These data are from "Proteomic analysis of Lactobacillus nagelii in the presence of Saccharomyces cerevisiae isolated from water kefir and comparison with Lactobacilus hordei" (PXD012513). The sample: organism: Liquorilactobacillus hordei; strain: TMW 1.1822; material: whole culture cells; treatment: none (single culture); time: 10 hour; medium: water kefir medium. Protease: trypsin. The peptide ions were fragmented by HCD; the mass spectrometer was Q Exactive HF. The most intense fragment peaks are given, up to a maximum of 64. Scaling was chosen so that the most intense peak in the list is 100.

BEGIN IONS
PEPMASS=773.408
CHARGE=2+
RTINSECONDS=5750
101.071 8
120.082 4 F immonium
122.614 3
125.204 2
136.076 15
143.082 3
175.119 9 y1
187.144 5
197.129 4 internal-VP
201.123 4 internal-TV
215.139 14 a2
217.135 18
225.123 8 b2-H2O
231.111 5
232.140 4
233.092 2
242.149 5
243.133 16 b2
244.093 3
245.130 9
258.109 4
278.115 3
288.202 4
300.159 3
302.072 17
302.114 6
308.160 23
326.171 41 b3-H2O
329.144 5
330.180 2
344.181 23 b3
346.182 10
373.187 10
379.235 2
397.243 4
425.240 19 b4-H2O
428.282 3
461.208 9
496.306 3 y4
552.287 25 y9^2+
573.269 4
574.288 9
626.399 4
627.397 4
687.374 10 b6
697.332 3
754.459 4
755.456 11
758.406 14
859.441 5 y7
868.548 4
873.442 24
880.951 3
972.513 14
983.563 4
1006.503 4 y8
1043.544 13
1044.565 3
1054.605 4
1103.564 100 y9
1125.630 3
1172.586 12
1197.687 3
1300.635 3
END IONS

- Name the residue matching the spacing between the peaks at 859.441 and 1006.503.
  The step is 147.062; phenylalanine (F) has residue mass 147.068 and matches it.

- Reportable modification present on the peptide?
  No, none to report.

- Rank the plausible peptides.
  * ELTVPFSFEIAHR, 0.99
Probable second peptide in the scan: MLQEAVDALIDNGR [z=2] - y2 at 232.140, b2 at 245.130, y3 at 346.182, b3 at 373.187, y4 at 461.208, b5 at 573.269, y8 at 873.442, y9 at 972.513, y10 at 1043.544, y11 at 1172.586